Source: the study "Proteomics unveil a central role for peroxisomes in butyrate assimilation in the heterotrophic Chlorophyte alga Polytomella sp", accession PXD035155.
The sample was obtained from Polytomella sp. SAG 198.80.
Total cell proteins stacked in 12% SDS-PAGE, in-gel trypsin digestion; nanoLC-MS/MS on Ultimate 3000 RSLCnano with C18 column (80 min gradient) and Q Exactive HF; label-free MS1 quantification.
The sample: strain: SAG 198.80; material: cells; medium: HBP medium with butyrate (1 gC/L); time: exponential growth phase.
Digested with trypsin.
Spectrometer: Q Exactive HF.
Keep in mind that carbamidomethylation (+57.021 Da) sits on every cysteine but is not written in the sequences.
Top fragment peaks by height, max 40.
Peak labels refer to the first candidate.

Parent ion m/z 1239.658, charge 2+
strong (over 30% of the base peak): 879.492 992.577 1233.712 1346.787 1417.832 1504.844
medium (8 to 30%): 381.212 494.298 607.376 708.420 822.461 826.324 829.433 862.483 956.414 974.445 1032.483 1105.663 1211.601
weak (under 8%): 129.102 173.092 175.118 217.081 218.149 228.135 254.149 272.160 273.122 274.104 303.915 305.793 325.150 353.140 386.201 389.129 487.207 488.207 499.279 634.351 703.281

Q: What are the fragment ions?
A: 129.102 y1-H2O+ | 173.092 b2+ | 217.081 internal SE | 218.149 y2+ | 228.135 internal NL | 254.149 b3-H2O+ | 272.160 b3+ | 274.104 internal SEG | 381.212 y3+ | 386.201 internal NLSA | 389.129 internal SEGD | 494.298 y4+ | 607.376 y5+ | 708.420 y6+ | 822.461 y7+ | 862.483 y8-NH3+ | 879.492 y8+ | 956.414 b10-H2O+ | 974.445 b10+ | 992.577 y9+ | 1105.663 y10+ | 1233.712 y11+ | 1346.787 y12+ | 1417.832 y13+ | 1504.844 y14+

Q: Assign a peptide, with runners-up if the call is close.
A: TAVSEGDSNLSALQIIGNTLLYAK (0.99)

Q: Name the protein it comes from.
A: CSN8/PSMD8/EIF3K domain-containing protein (PPAR00522_LOCUS17846, A0A6U0XYY1, Polytomella parva), residues 242 to 265.